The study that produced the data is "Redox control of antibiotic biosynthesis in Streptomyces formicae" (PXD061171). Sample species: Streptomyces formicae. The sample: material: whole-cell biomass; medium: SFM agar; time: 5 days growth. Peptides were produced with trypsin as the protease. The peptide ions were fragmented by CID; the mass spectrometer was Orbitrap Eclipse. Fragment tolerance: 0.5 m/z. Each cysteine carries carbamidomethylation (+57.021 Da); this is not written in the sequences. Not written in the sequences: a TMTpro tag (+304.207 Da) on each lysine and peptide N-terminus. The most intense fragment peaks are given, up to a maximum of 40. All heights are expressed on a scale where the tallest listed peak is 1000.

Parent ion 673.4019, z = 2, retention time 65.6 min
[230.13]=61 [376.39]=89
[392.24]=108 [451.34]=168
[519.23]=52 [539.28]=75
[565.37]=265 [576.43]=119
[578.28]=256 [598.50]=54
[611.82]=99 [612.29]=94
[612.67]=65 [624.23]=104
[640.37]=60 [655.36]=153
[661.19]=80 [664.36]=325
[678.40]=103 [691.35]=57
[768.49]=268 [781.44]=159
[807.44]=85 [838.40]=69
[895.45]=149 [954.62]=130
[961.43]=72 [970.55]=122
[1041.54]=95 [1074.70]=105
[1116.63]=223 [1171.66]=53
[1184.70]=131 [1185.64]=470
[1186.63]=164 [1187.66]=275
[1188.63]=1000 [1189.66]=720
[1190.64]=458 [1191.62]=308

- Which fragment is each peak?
  451.34 -> y1 +K, 598.50 -> y2 +F, 655.36 -> y3 +G, 768.49 -> y4 +L, 970.55 -> y6 +SD, 578.28 -> b3 +ASD, 691.35 -> b4 +L, 895.45 -> b6 +GF, 376.39 -> b1 or y4-NH3^2, 664.36 -> precursor-H2O^2

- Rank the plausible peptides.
  #1 ASDLGFK, 99%